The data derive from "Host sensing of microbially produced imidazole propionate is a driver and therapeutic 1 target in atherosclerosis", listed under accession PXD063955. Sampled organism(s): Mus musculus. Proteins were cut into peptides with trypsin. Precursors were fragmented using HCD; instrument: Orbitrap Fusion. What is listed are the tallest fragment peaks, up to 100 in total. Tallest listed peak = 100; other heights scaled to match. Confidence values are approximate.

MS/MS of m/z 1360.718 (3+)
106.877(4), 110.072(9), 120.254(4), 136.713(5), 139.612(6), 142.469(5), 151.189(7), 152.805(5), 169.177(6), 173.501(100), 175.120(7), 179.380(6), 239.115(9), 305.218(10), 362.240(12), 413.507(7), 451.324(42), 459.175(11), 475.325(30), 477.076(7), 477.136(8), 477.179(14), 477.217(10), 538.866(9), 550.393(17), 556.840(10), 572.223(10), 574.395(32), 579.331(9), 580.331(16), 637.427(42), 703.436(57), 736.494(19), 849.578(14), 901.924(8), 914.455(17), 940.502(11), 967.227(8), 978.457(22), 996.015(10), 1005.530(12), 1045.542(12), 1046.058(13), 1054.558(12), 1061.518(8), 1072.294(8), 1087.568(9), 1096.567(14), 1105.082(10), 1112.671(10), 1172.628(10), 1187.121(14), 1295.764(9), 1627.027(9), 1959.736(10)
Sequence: [+304.2071]-GLVEPVNVVDNGDGTHTVTYTPSQEGPYIVSVK[+304.2071], probability 90%
Molecular formula: C169[13C]14H289N41[15N]4O59
Theoretical neutral mass: 4079.1348 Da
Species: Mus musculus
Order taken from the database: P5-V8, V9-V18, Y20-Q24, E25-Y28
Interpreted peaks: 110.072 (imm. H), 239.115 (int(TH)), 305.218 (cleaved tag), 362.240 (b1), 451.324 (y1), 475.325 (b2), 550.393 (y2), 574.395 (b3), 637.427 (y3), 703.436 (b4), 736.494 (y4), 849.578 (y5), 996.015 (b17-H2O^2+), 1054.558 (b18^2+), 1096.567 (b19-NH3^2+), 1105.082 (b19^2+), 1112.671 (b8), 1295.764 (y9)